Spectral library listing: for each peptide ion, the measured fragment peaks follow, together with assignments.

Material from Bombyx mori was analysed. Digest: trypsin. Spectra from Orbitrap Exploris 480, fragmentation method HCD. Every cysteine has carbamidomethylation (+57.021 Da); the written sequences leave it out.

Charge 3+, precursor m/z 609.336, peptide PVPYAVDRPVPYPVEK
m/z=169.1340; y=1000; label=a2
m/z=197.1289; y=281; label=b2
m/z=815.4374; y=259; label=y14^2
m/z=233.1290; y=258; label=int PY-CO
m/z=472.2776; y=244; label=y4
m/z=1158.5981; y=243
m/z=898.4810; y=190; label=b8
m/z=258.1453; y=180; label=y2-H2O
m/z=276.1561; y=159; label=y2
m/z=685.3795; y=146; label=y12^2
m/z=261.1242; y=142; label=int PY
m/z=766.9120; y=131; label=y13^2
m/z=1130.6012; y=123
m/z=326.1718; y=85; label=int PVE
m/z=732.3951; y=84; label=y6
m/z=579.8025; y=84
m/z=173.1288; y=76
m/z=332.1612; y=74; label=int PYA
m/z=1326.7258; y=70; label=a12
m/z=870.4874; y=70; label=a8
m/z=543.9600; y=67; label=y14^3
m/z=449.7443; y=67; label=b8^2
m/z=498.2699; y=65; label=b9^2
m/z=1369.7572; y=53; label=y12
m/z=240.1353; y=53
m/z=1354.7181; y=52; label=b12
m/z=876.4704; y=51
m/z=1061.5437; y=47
m/z=628.3284; y=42
m/z=565.8041; y=41
m/z=1483.7615; y=36
m/z=1094.6056; y=34; label=b10
m/z=178.0868; y=32
m/z=1257.6693; y=32
m/z=702.3575; y=31; label=int PYAVDR
m/z=762.4268; y=31
m/z=558.3412; y=31
m/z=1199.6421; y=28; label=y10
m/z=1223.6476; y=28
m/z=1298.6991; y=25
m/z=1532.8125; y=24; label=y13
m/z=649.8599; y=24; label=y11^2
m/z=251.1031; y=24
m/z=928.5162; y=24; label=y8
m/z=175.1189; y=24
m/z=375.2238; y=21; label=y3
m/z=1084.6244; y=21; label=y9
m/z=414.2731; y=21
m/z=291.1721; y=21
m/z=801.4301; y=20
m/z=201.1244; y=20
m/z=454.2696; y=20; label=y4-H2O
m/z=638.3626; y=20
m/z=1386.7202; y=19
m/z=279.0973; y=19
m/z=995.5429; y=18
m/z=828.4583; y=18
m/z=316.1501; y=18
m/z=600.3327; y=18
m/z=705.4103; y=17
m/z=542.8104; y=17; label=y9^2
m/z=235.1079; y=17; label=int YA
m/z=1066.6090; y=17; label=y9-H2O
m/z=635.3475; y=17; label=y5
Match probability: 99%

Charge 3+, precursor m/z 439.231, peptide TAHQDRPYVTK
m/z=147.1132; y=1000; label=y1
m/z=145.0975; y=907; label=a2
m/z=175.1195; y=618
m/z=381.8696; y=465; label=y9^3
m/z=572.3006; y=380; label=y9^2
m/z=173.0925; y=311; label=b2
m/z=248.1611; y=301; label=y2
m/z=485.2314; y=283; label=b8^2
m/z=158.0929; y=243
m/z=399.1890; y=242
m/z=448.7239; y=236
m/z=503.7718; y=216; label=y8^2
m/z=1006.5352; y=210; label=y8
m/z=734.3902; y=198
m/z=434.7228; y=194
m/z=209.1057; y=194
m/z=187.1447; y=190
m/z=563.2710; y=190
m/z=234.1460; y=176
m/z=395.2059; y=168
m/z=265.1187; y=161
m/z=499.2483; y=155
m/z=878.4590; y=154
m/z=430.2264; y=151
m/z=692.3304; y=148
m/z=508.2527; y=147
m/z=310.1501; y=145; label=b3
m/z=143.0819; y=141
m/z=201.1239; y=140
m/z=731.3909; y=139
m/z=385.1924; y=136
m/z=471.2350; y=136
m/z=759.3817; y=131
m/z=237.1236; y=130
m/z=262.1412; y=126
m/z=178.0861; y=125
m/z=676.3530; y=125
m/z=266.1256; y=122
m/z=347.2330; y=120; label=y3
m/z=663.3068; y=120
m/z=868.4385; y=116
m/z=258.1447; y=109
m/z=763.3727; y=107
m/z=152.0825; y=103
m/z=896.4428; y=102
m/z=649.2965; y=101
m/z=405.5487; y=100; label=y10^3
m/z=490.2415; y=99
m/z=155.0799; y=98; label=b2-H2O
m/z=422.2017; y=98
m/z=183.0774; y=98
m/z=860.4309; y=97
m/z=230.1503; y=94; label=y2-H2O
m/z=430.7228; y=93
m/z=477.2417; y=89
m/z=466.2788; y=88
m/z=797.3694; y=88
m/z=969.4669; y=88
m/z=574.3568; y=82
m/z=660.3086; y=82
m/z=388.1661; y=81
m/z=272.1713; y=79
m/z=289.0966; y=79
m/z=276.1573; y=78
Match probability: 99%

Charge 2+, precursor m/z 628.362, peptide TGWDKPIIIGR
m/z=668.4469; y=1000; label=y6
m/z=159.0920; y=523; label=immonium W
m/z=911.5698; y=243; label=y8
m/z=796.5424; y=193; label=y7
m/z=460.1836; y=116; label=b4
m/z=226.1192; y=96
m/z=244.1298; y=87; label=int DK
m/z=302.1142; y=76; label=int WD
m/z=345.1565; y=69; label=b3
m/z=232.1411; y=68; label=y2
m/z=577.8397; y=61; label=y10^2
m/z=175.1193; y=60; label=y1
m/z=458.3107; y=58; label=y4
m/z=398.7748; y=58; label=y7^2
m/z=345.2250; y=54; label=y3
m/z=159.0769; y=47; label=b2
m/z=285.0877; y=46
m/z=324.2289; y=44; label=int PII
m/z=549.3287; y=44; label=y9^2
m/z=571.3945; y=42; label=y5
m/z=359.1356; y=41; label=int GWD
m/z=187.0873; y=39
m/z=211.1445; y=35; label=int PI
m/z=619.3594; y=32; label=parent-H2O^2
m/z=651.4222; y=29; label=y6-NH3
m/z=244.1065; y=29; label=int GW
m/z=334.7278; y=29; label=y6^2
m/z=131.0815; y=28; label=a2
m/z=683.8856; y=27
m/z=683.3859; y=26
m/z=1097.6464; y=26; label=y9
m/z=413.1837; y=22
m/z=183.1497; y=20; label=int PI-CO
m/z=813.9432; y=19
m/z=315.2043; y=19
m/z=209.0924; y=18
m/z=456.2888; y=17; label=y8^2
m/z=328.1990; y=17; label=y3-NH3
m/z=215.1150; y=17; label=y2-NH3
m/z=147.1131; y=16
m/z=437.3137; y=15; label=int PIII
m/z=233.1273; y=15
m/z=798.4129; y=14; label=b7
m/z=588.2764; y=14; label=b5
m/z=813.4489; y=14
m/z=132.0812; y=14
m/z=570.2692; y=14; label=b5-H2O
m/z=136.0760; y=14
m/z=430.2090; y=14; label=int WDK
m/z=158.0927; y=13; label=y1-NH3
m/z=894.5430; y=12; label=y8-NH3
m/z=331.1251; y=12
m/z=779.5218; y=12; label=y7-NH3
m/z=395.1689; y=11
m/z=170.0606; y=11
m/z=198.0870; y=11
m/z=159.1048; y=10
m/z=540.8173; y=10; label=y9-NH3^2
m/z=227.1763; y=10; label=int II
Match probability: 99%